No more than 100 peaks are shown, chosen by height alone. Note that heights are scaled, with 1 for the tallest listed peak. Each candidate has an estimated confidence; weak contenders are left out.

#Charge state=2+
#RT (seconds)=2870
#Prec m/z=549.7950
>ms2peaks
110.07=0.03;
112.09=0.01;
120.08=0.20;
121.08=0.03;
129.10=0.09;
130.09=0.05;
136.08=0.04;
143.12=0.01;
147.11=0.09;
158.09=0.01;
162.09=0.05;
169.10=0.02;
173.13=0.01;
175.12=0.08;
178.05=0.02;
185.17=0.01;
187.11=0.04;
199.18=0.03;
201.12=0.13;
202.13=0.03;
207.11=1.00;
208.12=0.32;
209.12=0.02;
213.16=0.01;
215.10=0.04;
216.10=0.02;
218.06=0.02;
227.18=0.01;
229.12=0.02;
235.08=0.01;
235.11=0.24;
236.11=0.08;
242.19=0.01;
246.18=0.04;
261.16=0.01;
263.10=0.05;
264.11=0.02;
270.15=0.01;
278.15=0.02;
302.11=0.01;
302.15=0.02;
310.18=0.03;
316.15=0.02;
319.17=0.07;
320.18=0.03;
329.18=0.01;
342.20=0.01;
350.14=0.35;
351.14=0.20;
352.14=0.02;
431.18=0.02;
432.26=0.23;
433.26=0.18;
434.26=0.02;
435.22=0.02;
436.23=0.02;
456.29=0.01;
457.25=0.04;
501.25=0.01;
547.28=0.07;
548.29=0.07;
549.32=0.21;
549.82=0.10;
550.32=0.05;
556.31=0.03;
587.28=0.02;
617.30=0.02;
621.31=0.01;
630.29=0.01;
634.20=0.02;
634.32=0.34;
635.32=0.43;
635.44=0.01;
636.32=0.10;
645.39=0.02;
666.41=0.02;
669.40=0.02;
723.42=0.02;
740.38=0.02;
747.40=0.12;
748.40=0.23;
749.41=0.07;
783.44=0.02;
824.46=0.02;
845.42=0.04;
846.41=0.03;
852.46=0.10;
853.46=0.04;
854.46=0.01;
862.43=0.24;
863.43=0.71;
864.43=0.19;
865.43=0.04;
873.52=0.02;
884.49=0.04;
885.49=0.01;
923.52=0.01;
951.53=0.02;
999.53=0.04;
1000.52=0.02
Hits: {"VDTNLVFYK": "90%"}
Mods: none
Monoisotopic mass: 1097.5757 Da
Intensity explained: 11%
Cleavages seen: 8 of 8
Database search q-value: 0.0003
Protein: Lymphocyte antigen 75 (ly75, F1QS24)
Organism: Danio rerio
Cleavage: one end was not made by the enzyme
Order not shown by the fragments: none
What each peak is: 120.08 = immonium F | 121.08 = immonium F isotope | 129.10 = y1-H2O | 130.09 = y1-NH3 | 136.08 = immonium Y | 147.11 = y1 | 187.11 = a2 | 215.10 = b2 | 270.15 = y4-NH3++ | 310.18 = y2 | 316.15 = b3 | 457.25 = y3 | 556.31 = y4 | 669.40 = y5 | 783.44 = y6 | 884.49 = y7 | 885.49 = y7 isotope | 999.53 = y8 | 1000.52 = y8 isotope

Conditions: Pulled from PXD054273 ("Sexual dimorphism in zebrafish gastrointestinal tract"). Derived from Danio rerio. Recorded for this sample: material: gastrointestinal tract. Digest: trypsin. For these measurements the instrument was Q Exactive HF and fragmentation was done by HCD.